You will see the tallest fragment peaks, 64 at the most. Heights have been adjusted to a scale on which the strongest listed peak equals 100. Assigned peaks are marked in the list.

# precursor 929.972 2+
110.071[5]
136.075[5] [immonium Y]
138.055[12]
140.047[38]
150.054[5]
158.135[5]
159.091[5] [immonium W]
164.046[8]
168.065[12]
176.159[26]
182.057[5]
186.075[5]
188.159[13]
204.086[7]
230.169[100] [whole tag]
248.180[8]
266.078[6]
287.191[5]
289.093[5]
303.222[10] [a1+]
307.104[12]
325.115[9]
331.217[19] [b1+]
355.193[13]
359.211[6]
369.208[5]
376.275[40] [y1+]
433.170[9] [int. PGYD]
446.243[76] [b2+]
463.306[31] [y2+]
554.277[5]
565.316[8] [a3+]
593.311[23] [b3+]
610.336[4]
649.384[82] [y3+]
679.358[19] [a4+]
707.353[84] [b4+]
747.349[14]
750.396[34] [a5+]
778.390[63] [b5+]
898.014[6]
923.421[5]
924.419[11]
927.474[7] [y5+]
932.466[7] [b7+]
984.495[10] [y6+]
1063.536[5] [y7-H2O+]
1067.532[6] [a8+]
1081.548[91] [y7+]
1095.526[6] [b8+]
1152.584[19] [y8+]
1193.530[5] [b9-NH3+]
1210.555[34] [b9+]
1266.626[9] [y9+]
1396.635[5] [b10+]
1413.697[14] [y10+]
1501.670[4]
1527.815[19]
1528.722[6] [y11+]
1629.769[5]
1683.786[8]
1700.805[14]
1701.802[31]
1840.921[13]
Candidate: [+229.1629]-TDFNAPGYDWSK[+229.1629]
P(correct): 0.99
Not ruled out: nothing close
Mods: a TMT 6/10/11-plex tag on the N-terminus and a TMT 6/10/11-plex tag on K12
Molecular formula: C80[13C]8H125N17[15N]2O25
Calculated monoisotopic mass: 1857.9303 Da
Explained intensity: 70%
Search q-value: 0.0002
From protein: GH18 domain-containing protein (NEMVEDRAFT_v1g171613, A7SKK4)
Measured neutral mass: 1857.929 Da
Order not fixed by the main ion series: none

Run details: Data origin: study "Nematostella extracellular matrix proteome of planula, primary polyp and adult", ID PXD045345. The sample was taken from Nematostella vectensis. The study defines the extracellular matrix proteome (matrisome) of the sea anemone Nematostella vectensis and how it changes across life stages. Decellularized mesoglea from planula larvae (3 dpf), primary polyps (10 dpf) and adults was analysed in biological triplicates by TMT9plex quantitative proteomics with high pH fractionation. The sample: material: decellularized mesoglea (extracellular matrix). Proteins were proteolysed with trypsin. The peptides were measured on Q Exactive.